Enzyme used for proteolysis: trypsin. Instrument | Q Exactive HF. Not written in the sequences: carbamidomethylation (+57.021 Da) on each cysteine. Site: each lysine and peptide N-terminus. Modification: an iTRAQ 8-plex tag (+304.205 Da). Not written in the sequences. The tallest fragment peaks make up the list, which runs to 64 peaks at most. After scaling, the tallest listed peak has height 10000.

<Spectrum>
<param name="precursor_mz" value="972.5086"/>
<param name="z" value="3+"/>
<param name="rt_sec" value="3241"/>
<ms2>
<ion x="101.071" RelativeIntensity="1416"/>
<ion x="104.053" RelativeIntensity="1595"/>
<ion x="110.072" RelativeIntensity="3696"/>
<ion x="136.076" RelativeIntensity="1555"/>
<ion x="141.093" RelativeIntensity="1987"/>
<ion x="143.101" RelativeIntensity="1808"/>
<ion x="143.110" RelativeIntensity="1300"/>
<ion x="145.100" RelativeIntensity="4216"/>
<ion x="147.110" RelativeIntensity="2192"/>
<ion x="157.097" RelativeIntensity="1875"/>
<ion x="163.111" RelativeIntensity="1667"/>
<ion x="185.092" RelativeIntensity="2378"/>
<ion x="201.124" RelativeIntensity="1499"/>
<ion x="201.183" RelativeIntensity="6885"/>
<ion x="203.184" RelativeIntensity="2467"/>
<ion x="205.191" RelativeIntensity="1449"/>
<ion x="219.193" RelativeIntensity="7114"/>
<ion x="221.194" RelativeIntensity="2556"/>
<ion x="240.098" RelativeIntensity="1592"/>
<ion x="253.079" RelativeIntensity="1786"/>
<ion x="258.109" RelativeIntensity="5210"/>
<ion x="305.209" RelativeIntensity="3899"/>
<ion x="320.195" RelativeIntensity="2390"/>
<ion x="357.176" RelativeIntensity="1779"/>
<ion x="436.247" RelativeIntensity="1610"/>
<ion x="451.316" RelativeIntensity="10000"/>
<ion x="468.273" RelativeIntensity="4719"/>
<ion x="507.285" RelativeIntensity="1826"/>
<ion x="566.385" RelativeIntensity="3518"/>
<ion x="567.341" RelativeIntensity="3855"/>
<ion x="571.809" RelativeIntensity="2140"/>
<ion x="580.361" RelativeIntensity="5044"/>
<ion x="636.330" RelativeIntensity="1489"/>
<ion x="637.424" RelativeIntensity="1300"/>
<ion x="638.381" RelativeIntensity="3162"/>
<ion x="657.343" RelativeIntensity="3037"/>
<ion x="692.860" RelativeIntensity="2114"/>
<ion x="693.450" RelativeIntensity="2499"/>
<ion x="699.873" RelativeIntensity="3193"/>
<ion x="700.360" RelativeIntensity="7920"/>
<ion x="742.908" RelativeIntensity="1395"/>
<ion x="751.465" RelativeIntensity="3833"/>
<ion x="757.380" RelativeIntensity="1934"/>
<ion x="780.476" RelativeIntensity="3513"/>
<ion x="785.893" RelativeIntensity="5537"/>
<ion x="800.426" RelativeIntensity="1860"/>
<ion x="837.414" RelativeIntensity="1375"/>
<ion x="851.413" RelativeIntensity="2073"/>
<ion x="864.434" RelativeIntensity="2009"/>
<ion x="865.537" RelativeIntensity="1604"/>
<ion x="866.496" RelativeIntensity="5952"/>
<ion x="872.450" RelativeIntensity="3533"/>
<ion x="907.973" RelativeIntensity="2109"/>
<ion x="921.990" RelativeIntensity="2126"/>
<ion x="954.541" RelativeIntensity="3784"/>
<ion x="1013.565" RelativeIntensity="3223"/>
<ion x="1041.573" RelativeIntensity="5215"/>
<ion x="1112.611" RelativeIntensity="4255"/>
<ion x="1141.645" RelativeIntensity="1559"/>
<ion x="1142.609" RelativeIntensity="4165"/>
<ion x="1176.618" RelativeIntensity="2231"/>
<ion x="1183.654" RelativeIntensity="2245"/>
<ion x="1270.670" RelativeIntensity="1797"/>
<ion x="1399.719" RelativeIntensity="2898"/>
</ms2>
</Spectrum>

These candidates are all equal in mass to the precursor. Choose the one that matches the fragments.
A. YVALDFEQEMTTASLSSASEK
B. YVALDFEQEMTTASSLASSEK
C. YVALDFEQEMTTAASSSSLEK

C, peptide YVALDFEQEMTTAASSSSLEK. Count the b and y ions that match: 13 for A, 13 for B and 17 for C.

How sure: 0.90
Peak labels:
ion	m/z
imm(Q)	101.071
imm(M)	104.053
imm(Y)	136.076
y1+	451.316
b1+	468.273
b2+	567.341
y2+	580.361
b3+	638.381
y3+	693.450
b4+	751.465
y4+	780.476
b5+	866.496
y6+	954.541
b6+	1013.565
y7+	1041.573
y8+	1112.611
b7+	1142.609
y9+	1183.654
b8+	1270.670
b9+	1399.719